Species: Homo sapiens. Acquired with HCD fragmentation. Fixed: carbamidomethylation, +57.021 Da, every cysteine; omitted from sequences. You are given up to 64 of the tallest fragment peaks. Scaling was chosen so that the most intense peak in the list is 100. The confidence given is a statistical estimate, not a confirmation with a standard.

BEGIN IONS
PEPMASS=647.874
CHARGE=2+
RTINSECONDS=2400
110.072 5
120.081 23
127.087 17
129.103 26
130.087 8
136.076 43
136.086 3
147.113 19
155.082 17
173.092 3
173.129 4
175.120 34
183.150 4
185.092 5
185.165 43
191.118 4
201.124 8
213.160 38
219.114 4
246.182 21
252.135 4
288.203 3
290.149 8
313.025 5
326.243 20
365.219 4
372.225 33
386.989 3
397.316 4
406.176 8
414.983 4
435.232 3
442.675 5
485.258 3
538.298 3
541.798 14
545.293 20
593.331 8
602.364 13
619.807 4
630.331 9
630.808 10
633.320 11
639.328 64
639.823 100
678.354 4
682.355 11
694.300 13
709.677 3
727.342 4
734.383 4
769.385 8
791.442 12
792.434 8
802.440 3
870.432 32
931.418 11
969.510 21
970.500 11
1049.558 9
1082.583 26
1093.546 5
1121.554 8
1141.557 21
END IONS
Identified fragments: 147.113 (y1) | 246.182 (y2) | 545.293 (y5) | 682.355 (y6) | 769.385 (y7) | 870.432 (y8) | 969.510 (y9) | 485.258 (y9^2) | 1082.583 (y10) | 541.798 (y10^2) | 213.160 (b2) | 326.243 (b3) | 1049.558 (b10) | 129.103 (y1-H2O) | 130.087 (y1-NH3) | 185.165 (a2) | 110.072 (imm. H)
Candidate sequences:
1) VILVTSHPSDVK - 0.99
Modifications: none
Elemental formula: C58H99N15O18
Calculated monoisotopic mass: 1293.7293 Da
Protein match: UDP-GalNAc:beta-1,3-N-acetylgalactosaminyltransferase 1 (B3GALNT1, O75752)
Position in protein: 81-92
Protein's organism: Homo sapiens
Stretches of unproven order: V1-I2, P8-D10